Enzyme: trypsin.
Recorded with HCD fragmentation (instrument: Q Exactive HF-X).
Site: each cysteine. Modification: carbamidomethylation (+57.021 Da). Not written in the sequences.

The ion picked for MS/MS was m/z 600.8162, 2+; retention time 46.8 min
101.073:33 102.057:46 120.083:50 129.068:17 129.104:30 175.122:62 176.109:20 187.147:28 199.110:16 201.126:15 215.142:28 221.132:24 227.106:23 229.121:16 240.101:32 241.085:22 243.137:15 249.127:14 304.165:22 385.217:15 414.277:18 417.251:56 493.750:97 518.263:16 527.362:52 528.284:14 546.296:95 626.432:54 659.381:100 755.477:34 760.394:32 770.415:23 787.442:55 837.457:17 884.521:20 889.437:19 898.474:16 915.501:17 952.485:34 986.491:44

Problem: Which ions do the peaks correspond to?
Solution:
175.122	y1 +R
518.263	y4 +VED
760.394	y6 +EL
889.437	y7 +E
986.491	y8 +P
493.750	y8^2
215.142	b2 +LT
187.147	a2
102.057	immonium E

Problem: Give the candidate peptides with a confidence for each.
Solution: LTPEELVEDR
Probability correct: 99%
Competing matches: none
Likely co-fragmented peptide: KATLLVEEQQLELER, 3+, precursor 600.34. Ions: y2 304.165, b4 414.277, y3 417.251, b5 527.362, y4 546.296, b6 626.432, y5 659.381, b7 755.477, y6 787.442, b8 884.521, y7 915.501